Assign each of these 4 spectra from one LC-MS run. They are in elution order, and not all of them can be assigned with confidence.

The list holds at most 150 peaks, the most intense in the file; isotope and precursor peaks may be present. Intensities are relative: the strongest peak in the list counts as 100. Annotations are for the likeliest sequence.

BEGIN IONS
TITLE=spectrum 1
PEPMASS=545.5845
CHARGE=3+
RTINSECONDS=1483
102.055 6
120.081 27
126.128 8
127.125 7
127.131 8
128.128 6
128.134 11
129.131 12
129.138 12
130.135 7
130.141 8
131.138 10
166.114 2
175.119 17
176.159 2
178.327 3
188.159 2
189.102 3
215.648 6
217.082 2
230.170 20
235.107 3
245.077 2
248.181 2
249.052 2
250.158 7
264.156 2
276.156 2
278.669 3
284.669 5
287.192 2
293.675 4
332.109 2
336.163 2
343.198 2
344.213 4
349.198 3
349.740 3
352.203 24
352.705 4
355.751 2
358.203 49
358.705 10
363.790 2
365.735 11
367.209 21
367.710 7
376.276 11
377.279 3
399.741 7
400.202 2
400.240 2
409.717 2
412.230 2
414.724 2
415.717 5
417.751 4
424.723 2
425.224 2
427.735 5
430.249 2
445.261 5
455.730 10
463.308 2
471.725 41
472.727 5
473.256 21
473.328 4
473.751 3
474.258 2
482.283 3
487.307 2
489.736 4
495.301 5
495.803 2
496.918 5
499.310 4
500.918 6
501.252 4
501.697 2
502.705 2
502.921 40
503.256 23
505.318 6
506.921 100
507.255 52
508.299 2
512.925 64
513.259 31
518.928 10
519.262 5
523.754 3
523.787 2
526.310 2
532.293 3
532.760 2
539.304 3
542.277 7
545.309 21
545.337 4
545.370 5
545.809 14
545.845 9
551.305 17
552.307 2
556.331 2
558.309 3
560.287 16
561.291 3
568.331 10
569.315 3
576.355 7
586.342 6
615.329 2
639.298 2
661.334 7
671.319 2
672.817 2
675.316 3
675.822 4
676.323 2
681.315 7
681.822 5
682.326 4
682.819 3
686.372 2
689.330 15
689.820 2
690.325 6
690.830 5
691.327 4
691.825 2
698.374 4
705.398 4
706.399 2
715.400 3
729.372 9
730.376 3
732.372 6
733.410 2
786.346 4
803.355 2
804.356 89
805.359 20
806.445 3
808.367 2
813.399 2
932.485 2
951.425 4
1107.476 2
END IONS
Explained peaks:
175.119: y1
166.114: y2(2+)
215.648: y3(2+)
287.192: b1
344.213: b2
473.256: b3
560.287: b4
689.330: b5
804.356: b6
951.425: b7
499.310: y4-H3PO4
250.158: y4-H3PO4(2+)
586.342: y5-H3PO4
293.675: y5-H3PO4(2+)
733.410: y6-H3PO4
367.209: y6-H3PO4(2+)
424.723: y7-H3PO4(2+)
532.760: y9-H3PO4(2+)
542.277: b4-H2O
671.319: b5-H2O
786.346: b6-H2O
1107.476: b9-H3PO4
445.261: a3
532.293: a4
661.334: a5
512.925: precursor-H3PO4(3+)
332.109: SED internal
102.055: immonium E
120.081: immonium F
230.170: cleaved tag
126.128: tag reporter
127.125: tag reporter
127.131: tag reporter
128.128: tag reporter
128.134: tag reporter
129.131: tag reporter
129.138: tag reporter
130.135: tag reporter
130.141: tag reporter
131.138: tag reporter
367.710: y6-H3PO4(2+) 13C
425.224: y7-H3PO4(2+) 13C
474.258: b3 13C
513.259: precursor-H3PO4(3+) 13C
561.291: b4 13C
805.359: b6 13C
Sequence: (tmt)-GGESEDFSS(ph)VRR
Certainty: high
Competing matches: (tmt)-GGESEDFS(ph)SVRR, very low
The doubt is over which residue is modified.
Modified residues: a TMT 6/10/11-plex tag on the N-terminus and phosphorylation on S9; Explained intensity: 42%; Source protein: Acyl-CoA-binding domain-containing protein 5 (Acbd5, Q5XG73); Species: Mus musculus

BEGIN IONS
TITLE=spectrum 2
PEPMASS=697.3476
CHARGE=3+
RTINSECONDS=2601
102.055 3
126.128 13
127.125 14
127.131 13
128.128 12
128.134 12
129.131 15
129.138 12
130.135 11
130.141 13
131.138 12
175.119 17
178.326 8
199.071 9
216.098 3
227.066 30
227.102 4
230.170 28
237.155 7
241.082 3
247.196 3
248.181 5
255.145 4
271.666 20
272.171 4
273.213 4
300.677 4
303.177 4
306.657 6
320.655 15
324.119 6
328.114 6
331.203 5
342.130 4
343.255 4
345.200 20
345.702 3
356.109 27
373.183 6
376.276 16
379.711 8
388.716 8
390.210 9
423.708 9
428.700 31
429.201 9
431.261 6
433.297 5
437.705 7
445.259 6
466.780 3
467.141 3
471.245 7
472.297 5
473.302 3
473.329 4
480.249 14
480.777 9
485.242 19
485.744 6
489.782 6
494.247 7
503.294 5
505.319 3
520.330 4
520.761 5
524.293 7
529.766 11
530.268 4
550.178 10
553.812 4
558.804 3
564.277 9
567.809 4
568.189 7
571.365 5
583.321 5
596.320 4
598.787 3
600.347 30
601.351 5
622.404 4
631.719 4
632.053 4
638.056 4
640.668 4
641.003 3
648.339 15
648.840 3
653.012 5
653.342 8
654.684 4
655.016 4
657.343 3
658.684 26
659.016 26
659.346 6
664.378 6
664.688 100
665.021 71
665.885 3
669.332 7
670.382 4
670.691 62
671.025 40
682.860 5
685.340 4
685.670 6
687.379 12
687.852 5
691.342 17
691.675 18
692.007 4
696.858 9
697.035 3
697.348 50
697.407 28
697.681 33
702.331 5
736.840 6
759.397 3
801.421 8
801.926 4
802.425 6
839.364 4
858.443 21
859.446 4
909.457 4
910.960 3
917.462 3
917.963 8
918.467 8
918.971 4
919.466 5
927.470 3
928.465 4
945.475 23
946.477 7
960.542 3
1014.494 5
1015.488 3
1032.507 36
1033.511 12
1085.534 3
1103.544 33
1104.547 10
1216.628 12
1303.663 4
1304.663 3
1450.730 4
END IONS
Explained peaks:
175.119: y1
303.177: y2
390.210: y3
503.294: y4
600.347: y5
300.677: y5(2+)
687.379: y6
801.421: y7
858.443: y8
945.475: y9
1032.507: y10
1103.544: y11
1216.628: y12
1303.663: y13
1450.730: y14
237.155: b2(2+)
320.655: b3(2+)
437.705: b5(2+)
494.247: b6(2+)
529.766: b7(2+)
702.331: b11(2+)
373.183: y3-NH3
583.321: y5-NH3
927.470: y9-H2O
1014.494: y10-H2O
1085.534: y11-H2O
271.666: b3-H3PO4(2+)
345.200: b4-H3PO4(2+)
388.716: b5-H3PO4(2+)
428.700: b5-H2O(2+)
445.259: b6-H3PO4(2+)
485.242: b6-H2O(2+)
960.542: b7-H3PO4
480.777: b7-H3PO4(2+)
520.761: b7-H2O(2+)
524.293: b8-H3PO4(2+)
564.277: b8-H2O(2+)
567.809: b9-H3PO4(2+)
596.320: b10-H3PO4(2+)
653.342: b11-H3PO4(2+)
736.840: b12-H2O(2+)
664.688: precursor-H3PO4(3+)
691.342: precursor-H2O(3+)
697.348: precursor(3+)
216.098: SQ internal
230.170: cleaved tag
126.128: tag reporter
127.125: tag reporter
127.131: tag reporter
128.128: tag reporter
128.134: tag reporter
129.131: tag reporter
129.138: tag reporter
130.135: tag reporter
130.141: tag reporter
131.138: tag reporter
345.702: b4-H3PO4(2+) 13C
429.201: b5-H2O(2+) 13C
485.744: b6-H2O(2+) 13C
530.268: b7(2+) 13C
601.351: y5 13C
665.021: precursor-H3PO4(3+) 13C
691.675: precursor-H2O(3+) 13C
692.007: precursor-H2O(3+) 13C2
697.681: precursor(3+) 13C
802.425: y7 13C
859.446: y8 13C
928.465: y9-H2O 13C
946.477: y9 13C
1033.511: y10 13C
1104.547: y11 13C
1304.663: y13 13C
Sequence: (tmt)-SRS(ph)FSLASSGNSPISQR
Certainty: moderate
Competing matches: (tmt)-S(ph)RSFSLASSGNSPISQR, very low
The doubt is over which residue is modified.
Source protein: Oxysterol-binding protein-related protein 11 (Osbpl11, Q8CI95); Species: Mus musculus

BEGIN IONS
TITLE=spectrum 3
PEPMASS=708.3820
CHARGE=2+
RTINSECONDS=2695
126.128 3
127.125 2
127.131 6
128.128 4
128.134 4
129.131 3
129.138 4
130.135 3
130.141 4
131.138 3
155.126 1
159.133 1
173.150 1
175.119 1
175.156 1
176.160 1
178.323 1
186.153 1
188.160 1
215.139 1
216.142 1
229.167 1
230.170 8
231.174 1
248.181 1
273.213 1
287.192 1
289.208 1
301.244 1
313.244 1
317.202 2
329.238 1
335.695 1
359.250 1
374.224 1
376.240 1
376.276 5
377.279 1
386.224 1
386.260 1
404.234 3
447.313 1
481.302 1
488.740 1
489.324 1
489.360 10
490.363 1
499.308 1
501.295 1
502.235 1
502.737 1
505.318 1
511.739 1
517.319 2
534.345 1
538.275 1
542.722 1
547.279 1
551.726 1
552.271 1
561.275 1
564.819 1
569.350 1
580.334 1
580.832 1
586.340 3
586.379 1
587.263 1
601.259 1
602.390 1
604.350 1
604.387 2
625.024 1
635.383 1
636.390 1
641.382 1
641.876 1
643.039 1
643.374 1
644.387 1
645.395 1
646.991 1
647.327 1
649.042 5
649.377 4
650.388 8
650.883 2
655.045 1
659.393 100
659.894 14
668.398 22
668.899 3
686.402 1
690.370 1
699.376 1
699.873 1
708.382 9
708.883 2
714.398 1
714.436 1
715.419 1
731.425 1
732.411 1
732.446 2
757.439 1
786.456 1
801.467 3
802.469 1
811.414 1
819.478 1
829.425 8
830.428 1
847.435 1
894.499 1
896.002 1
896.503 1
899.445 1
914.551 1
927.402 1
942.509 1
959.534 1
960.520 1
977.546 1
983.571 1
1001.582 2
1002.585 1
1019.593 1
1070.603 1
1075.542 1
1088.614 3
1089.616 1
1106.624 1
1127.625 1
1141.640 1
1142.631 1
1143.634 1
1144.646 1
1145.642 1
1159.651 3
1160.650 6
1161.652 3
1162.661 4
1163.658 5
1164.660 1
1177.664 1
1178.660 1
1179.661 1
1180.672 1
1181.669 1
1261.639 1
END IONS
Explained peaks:
376.276: y1
489.360: y2
604.387: y3
732.446: y4
899.445: y5
317.202: b1
404.234: b2
517.319: b3
927.402: b6
359.250: y1-NH3
586.379: y3-H2O
714.436: y4-H2O
715.419: y4-NH3
801.467: y5-H3PO4
914.551: y6-H3PO4
1001.582: y7-H3PO4
501.295: y7-H3PO4(2+)
386.224: b2-H2O
499.308: b3-H2O
586.340: b4-H3PO4
714.398: b5-H3PO4
829.425: b6-H3PO4
942.509: b7-H3PO4
289.208: a1
376.240: a2
489.324: a3
659.393: precursor-H3PO4(2+)
699.376: precursor-H2O(2+)
708.382: precursor(2+)
230.170: cleaved tag
126.128: tag reporter
127.125: tag reporter
127.131: tag reporter
128.128: tag reporter
128.134: tag reporter
129.131: tag reporter
129.138: tag reporter
130.135: tag reporter
130.141: tag reporter
131.138: tag reporter
231.174: cleaved tag 13C
377.279: y1 13C
490.363: y2 13C
659.894: precursor-H3PO4(2+) 13C
699.873: precursor-H2O(2+) 13C
708.883: precursor(2+) 13C
802.469: y5-H3PO4 13C
830.428: b6-H3PO4 13C
1002.585: y7-H3PO4 13C
Sequence: (tmt)-SSIS(ph)QDLK(tmt)
Certainty: very high
Competing matches: none
Modified residues: a TMT 6/10/11-plex tag on the N-terminus, phosphorylation on S4 and a TMT 6/10/11-plex tag on K8; Explained intensity: 68%; Source protein: Cardiomyopathy-associated protein 5 (Cmya5, Q70KF4); Species: Mus musculus

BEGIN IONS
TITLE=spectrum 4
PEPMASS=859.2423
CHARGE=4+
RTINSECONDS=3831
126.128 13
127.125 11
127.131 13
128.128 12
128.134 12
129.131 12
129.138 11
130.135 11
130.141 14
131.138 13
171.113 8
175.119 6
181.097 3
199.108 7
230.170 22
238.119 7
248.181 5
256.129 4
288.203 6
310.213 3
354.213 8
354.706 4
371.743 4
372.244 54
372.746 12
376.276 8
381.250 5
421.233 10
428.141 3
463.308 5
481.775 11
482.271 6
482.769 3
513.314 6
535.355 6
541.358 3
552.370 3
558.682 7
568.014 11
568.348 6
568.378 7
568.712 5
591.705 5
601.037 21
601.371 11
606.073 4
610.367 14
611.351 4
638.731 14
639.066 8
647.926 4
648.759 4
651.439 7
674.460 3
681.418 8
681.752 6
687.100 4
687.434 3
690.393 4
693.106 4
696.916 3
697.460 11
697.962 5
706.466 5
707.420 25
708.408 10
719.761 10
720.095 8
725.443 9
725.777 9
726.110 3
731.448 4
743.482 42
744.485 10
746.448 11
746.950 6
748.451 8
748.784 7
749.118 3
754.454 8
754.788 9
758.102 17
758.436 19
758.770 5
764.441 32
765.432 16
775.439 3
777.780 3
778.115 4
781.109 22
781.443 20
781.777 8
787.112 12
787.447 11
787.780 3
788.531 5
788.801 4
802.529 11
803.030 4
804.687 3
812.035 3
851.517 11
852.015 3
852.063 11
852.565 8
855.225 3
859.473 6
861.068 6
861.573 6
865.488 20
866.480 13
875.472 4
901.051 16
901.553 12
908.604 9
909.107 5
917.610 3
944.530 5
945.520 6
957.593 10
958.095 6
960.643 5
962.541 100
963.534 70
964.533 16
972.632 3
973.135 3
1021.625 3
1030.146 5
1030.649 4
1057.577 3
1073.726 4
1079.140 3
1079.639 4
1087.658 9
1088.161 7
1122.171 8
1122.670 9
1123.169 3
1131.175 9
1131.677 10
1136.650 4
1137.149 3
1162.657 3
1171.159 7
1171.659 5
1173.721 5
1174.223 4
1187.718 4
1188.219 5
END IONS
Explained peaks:
175.119: y1
288.203: y2
513.314: y4
610.367: y5
707.420: y6
354.213: y6(2+)
764.441: y7
865.488: y8
962.541: y9
481.775: y9(2+)
1162.657: y11
674.460: b2
421.233: b3(2+)
696.916: b6(2+)
746.448: b7(2+)
851.517: b9(2+)
568.014: b9(3+)
901.051: b10(2+)
601.037: b10(3+)
957.593: b11(2+)
638.731: b11(3+)
1021.625: b12(2+)
681.418: b12(3+)
1079.140: b13(2+)
719.761: b13(3+)
1136.650: b14(2+)
758.102: b14(3+)
787.112: b15(3+)
690.393: y6-NH3
944.530: y9-H2O
945.520: y9-NH3
743.482: b3-H3PO4
372.244: b3-H3PO4(2+)
647.926: b6-H3PO4(2+)
697.460: b7-H3PO4(2+)
802.529: b9-H3PO4(2+)
852.063: b10-H3PO4(2+)
908.604: b11-H3PO4(2+)
972.632: b12-H3PO4(2+)
1030.146: b13-H3PO4(2+)
1087.658: b14-H3PO4(2+)
1131.175: b15-H3PO4(2+)
1171.159: b15-H2O(2+)
1187.718: b16-H3PO4(2+)
171.113: PT-CO internal
181.097: PT-H2O internal
199.108: PT internal
238.119: PTG-H2O internal
256.129: PTG internal
310.213: VPI internal
552.370: PPK(tmt) internal
651.439: PPK(tmt)V internal
861.573: PPK(tmt)VPI internal
230.170: cleaved tag
126.128: tag reporter
127.125: tag reporter
127.131: tag reporter
128.128: tag reporter
128.134: tag reporter
129.131: tag reporter
129.138: tag reporter
130.135: tag reporter
130.141: tag reporter
131.138: tag reporter
372.746: b3-H3PO4(2+) 13C
482.271: y9(2+) 13C
482.769: y9(2+) 13C2
568.348: b9(3+) 13C
601.371: b10(3+) 13C
639.066: b11(3+) 13C
681.752: b12(3+) 13C
697.962: b7-H3PO4(2+) 13C
720.095: b13(3+) 13C
744.485: b3-H3PO4 13C
746.950: b7(2+) 13C
758.436: b14(3+) 13C
758.770: b14(3+) 13C2
787.447: b15(3+) 13C
787.780: b15(3+) 13C2
803.030: b9-H3PO4(2+) 13C
852.015: b9(2+) 13C
852.565: b10-H3PO4(2+) 13C
901.553: b10(2+) 13C
909.107: b11-H3PO4(2+) 13C
958.095: b11(2+) 13C
973.135: b12-H3PO4(2+) 13C
1030.649: b13-H3PO4(2+) 13C
1079.639: b13(2+) 13C
1088.161: b14-H3PO4(2+) 13C
1131.677: b15-H3PO4(2+) 13C
1137.149: b14(2+) 13C
1171.659: b15-H2O(2+) 13C
1188.219: b16-H3PO4(2+) 13C
Sequence: (tmt)-SK(tmt)S(ph)PPK(tmt)VPIVIQDDSLPTGPPPQIR
Certainty: very high
Competing matches: none
Modified residues: a TMT 6/10/11-plex tag on the N-terminus, a TMT 6/10/11-plex tag on K2, phosphorylation on S3 and a TMT 6/10/11-plex tag on K6; Explained intensity: 70%; Source protein: SUZ RNA-binding domain-containing (Szrd1, Q6NXN1); Species: Mus musculus

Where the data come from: Sample from Mus musculus. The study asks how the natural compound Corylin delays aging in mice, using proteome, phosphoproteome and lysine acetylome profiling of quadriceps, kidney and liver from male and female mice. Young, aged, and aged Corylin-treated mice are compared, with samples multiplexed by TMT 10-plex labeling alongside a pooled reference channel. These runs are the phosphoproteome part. Conditions of this sample: strain: C57BL/6J; material: quadriceps muscle; extract: TiO2 phosphopeptide enrichment (acetyl-lysine flow-through); sex: male; mixed groups: young, aged, aged + Corylin, pooled reference. The proteins underwent trypsin digestion. Data were collected on Orbitrap Fusion Lumos.